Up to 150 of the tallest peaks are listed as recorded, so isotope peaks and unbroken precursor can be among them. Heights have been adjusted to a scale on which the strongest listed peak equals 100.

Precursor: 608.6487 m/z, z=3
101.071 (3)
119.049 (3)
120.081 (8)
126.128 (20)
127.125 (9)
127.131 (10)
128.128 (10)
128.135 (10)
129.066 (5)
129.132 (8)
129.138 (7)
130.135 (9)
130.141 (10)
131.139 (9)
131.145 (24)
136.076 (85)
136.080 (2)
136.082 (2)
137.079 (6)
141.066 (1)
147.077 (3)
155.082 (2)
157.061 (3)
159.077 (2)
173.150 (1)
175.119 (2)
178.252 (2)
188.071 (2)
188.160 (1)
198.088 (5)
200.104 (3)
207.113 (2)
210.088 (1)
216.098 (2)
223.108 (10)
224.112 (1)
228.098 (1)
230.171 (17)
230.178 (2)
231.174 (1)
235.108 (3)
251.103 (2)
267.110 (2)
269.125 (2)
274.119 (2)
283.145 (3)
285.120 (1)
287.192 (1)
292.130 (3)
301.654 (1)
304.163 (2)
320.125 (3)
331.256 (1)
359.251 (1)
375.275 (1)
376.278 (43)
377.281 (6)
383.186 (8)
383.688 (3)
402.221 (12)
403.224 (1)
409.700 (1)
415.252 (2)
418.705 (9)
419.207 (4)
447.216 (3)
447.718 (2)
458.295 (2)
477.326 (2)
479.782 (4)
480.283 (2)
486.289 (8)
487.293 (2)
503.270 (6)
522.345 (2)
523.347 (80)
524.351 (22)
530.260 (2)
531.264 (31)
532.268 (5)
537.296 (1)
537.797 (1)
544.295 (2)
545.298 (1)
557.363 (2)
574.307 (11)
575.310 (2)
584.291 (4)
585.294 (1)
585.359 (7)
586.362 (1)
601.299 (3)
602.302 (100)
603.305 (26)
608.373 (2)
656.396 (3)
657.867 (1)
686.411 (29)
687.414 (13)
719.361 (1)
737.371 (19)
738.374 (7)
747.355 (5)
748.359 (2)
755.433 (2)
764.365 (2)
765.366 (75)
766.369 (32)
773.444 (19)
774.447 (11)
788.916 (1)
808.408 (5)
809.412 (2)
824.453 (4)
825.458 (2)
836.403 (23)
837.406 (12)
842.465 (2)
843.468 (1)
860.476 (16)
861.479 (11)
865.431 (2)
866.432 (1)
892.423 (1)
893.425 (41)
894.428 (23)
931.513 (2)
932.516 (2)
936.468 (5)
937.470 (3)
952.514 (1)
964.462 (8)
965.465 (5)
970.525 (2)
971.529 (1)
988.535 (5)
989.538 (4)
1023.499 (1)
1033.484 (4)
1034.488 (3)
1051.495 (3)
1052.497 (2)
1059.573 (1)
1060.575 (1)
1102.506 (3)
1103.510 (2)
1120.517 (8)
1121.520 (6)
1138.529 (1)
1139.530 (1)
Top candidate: [TMT6plex]-GDEAYAGASSYFK[TMT6plex]
P(correct): 0.99
Also possible: none found
Formula: C77[13C]8H124N16[15N]2O26
Share of listed intensity explained: 88%
Bond coverage: 12 of 12
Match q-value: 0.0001
Precursor neutral mass: 1822.924 Da
Assigned peaks: 101.07 = internal-AG-CO | 120.08 = imm(F) | 126.13 = tag reporter | 127.13 = tag reporter | 127.13 = tag reporter | 128.13 = tag reporter | 128.14 = tag reporter | 129.07 = internal-AG | 129.13 = tag reporter | 129.14 = tag reporter | 130.14 = tag reporter | 130.14 = tag reporter | 131.14 = tag reporter | 131.15 = tag reporter | 136.08 = imm(Y) | 137.08 = imm(Y) M+1 | 141.07 = internal-AS-H2O | 159.08 = internal-AS | 198.09 = internal-GAS-H2O | 200.10 = internal-AGA | 207.11 = internal-AY-CO | 216.10 = internal-GAS | 223.11 = internal-SY-CO | 224.11 = internal-SY-CO M+1 | 230.17 = cleaved tag | 231.17 = cleaved tag M+1 | 235.11 = internal-AY | 251.10 = internal-SY | 287.19 = b(1) | 292.13 = internal-YAG | 359.25 = y(1)-NH3 | 376.28 = y(1) | 377.28 = y(1) M+1 | 402.22 = b(2) | 403.22 = b(2) M+1 | 503.27 = a(3) | 523.35 = y(2) | 524.35 = y(2) M+1 | 531.26 = b(3) | 532.27 = b(3) M+1 | 574.31 = a(4) | 575.31 = a(4) M+1 | 584.29 = b(4)-H2O | 585.29 = b(4)-H2O M+1 | 602.30 = b(4) | 603.31 = b(4) M+1 | 686.41 = y(3) | 687.41 = y(3) M+1 | 737.37 = a(5) | 738.37 = a(5) M+1 | 747.36 = b(5)-H2O | 748.36 = b(5)-H2O M+1 | 755.43 = y(4)-H2O | 765.37 = b(5) | 766.37 = b(5) M+1 | 773.44 = y(4) | 774.45 = y(4) M+1 | 808.41 = a(6) | 809.41 = a(6) M+1 | 836.40 = b(6) | 837.41 = b(6) M+1 | 842.47 = y(5)-H2O | 843.47 = y(5)-H2O M+1 | 860.48 = y(5) | 861.48 = y(5) M+1 | 865.43 = a(7) | 866.43 = a(7) M+1 | 893.43 = b(7) | 894.43 = b(7) M+1 | 931.51 = y(6) | 932.52 = y(6) M+1 | 936.47 = a(8) | 937.47 = a(8) M+1 | 964.46 = b(8) | 965.47 = b(8) M+1 | 970.53 = y(7)-H2O | 971.53 = y(7)-H2O M+1 | 988.54 = y(7) | 989.54 = y(7) M+1 | 1023.50 = a(9) | 1033.48 = b(9)-H2O | 1034.49 = b(9)-H2O M+1 | 1051.50 = b(9) | 1052.50 = b(9) M+1 | 1059.57 = y(8) | 1060.58 = y(8) M+1 | 1120.52 = b(10)-H2O | 1121.52 = b(10)-H2O M+1 | 1138.53 = b(10) | 1139.53 = b(10) M+1

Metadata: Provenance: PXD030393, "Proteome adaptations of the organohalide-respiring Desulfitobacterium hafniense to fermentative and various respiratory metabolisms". The sample material stems from Desulfitobacterium hafniense DCB-2. Experimental condition: strain: DCB-2; material: cells; extract: OFF-Gel peptide fraction; fraction: 01. Protein digestion was performed with trypsin. Peptides were fragmented with HCD and the spectra were recorded on Orbitrap Fusion Lumos.